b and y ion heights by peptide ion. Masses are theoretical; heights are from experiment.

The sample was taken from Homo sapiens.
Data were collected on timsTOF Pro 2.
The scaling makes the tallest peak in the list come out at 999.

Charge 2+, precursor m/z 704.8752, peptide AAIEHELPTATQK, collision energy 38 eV
376.219 : 737 <y3>
645.357 : 999 <y6>
758.441 : 884 <y7>
764.394 : 147 <b7>
1024.542 : 475 <y9>
1033.531 : 884 <b10>
1134.579 : 982 <b11>

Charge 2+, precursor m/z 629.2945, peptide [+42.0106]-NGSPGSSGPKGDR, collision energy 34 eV
572.315 : 879 <y5>
629.253 : 999 <b7>
629.337 : 579 <y6>
716.369 : 799 <y7>
1083.470 : 430 <b12>

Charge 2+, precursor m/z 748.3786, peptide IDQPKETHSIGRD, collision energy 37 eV
357.177 : 754 <b3>
547.283 : 846 <y5>
711.367 : 652 <b6>
785.390 : 500 <y7>
914.433 : 754 <y8>
949.474 : 214 <b8>
1139.580 : 999 <y10>
1149.590 : 764 <b10>
1382.666 : 510 <y12>

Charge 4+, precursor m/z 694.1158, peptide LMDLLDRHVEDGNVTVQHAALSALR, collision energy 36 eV
245.132 : 460 <b2>
360.159 : 579 <b3>
419.748 : 714 <y8++>
446.272 : 547 <y4>
483.778 : 817 <y9++>
497.761 : 602 <b8++>
559.356 : 484 <y5>
583.836 : 579 <y11++>
611.816 : 999 <b10++>
630.393 : 373 <y6>
633.370 : 452 <y12++>
669.330 : 634 <b11++>
701.430 : 674 <y7>
718.902 : 769 <y14++>
754.862 : 674 <b13++>
804.396 : 523 <b14++>
838.489 : 190 <y8>
840.937 : 587 <y16++>
857.455 : 151 <b7>
890.471 : 174 <y17++>
966.548 : 230 <y9>
994.514 : 190 <b8>
1093.582 : 190 <b9>
1166.664 : 333 <y11>

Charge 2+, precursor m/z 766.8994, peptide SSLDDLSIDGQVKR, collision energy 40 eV
402.282 : 633 <y3>
403.182 : 658 <b4>
518.209 : 524 <b5>
587.362 : 716 <y5>
631.293 : 899 <b6>
702.389 : 575 <y6>
718.325 : 516 <b7>
815.473 : 524 <y7>
902.505 : 999 <y8>
946.436 : 450 <b9>
1015.589 : 233 <y9>
1130.616 : 624 <y10>
1131.516 : 791 <b11>
1245.643 : 291 <y11>
1358.727 : 433 <y12>

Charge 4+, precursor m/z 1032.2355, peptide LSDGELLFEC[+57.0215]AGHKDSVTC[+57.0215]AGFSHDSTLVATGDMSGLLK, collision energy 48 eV
502.214 : 315 <b5>
517.334 : 385 <y5>
615.298 : 260 <b6>
648.375 : 661 <y6>
820.423 : 614 <y8>
875.451 : 999 <b8>
921.471 : 173 <y9>
992.508 : 739 <y10>
1004.494 : 236 <b9>
1060.475 : 582 <b19++>
1084.012 : 378 <y21++>
1091.577 : 173 <y11>
1134.535 : 708 <y22++>
1285.099 : 401 <y25++>
1305.708 : 637 <y13>
1367.597 : 598 <b25++>

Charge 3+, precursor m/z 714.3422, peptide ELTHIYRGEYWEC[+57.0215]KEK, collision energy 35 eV
243.134 : 682 <b2>
404.250 : 673 <y3>
564.281 : 297 <y4>
774.351 : 742 <y11++>
789.373 : 682 <b12++>
830.893 : 761 <y12++>
879.403 : 495 <y6>
899.422 : 999 <y13++>
949.946 : 198 <y14++>
997.957 : 583 <b15++>

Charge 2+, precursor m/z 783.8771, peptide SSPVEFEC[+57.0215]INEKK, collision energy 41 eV
275.208 : 514 <y2>
371.193 : 320 <b4>
500.235 : 999 <b5>
518.293 : 708 <y4>
631.377 : 310 <y5>
791.408 : 514 <y6>
920.451 : 669 <y7>
1067.519 : 553 <y8>
1196.562 : 301 <y9>
1292.546 : 417 <b11>
1295.630 : 466 <y10>
1392.683 : 524 <y11>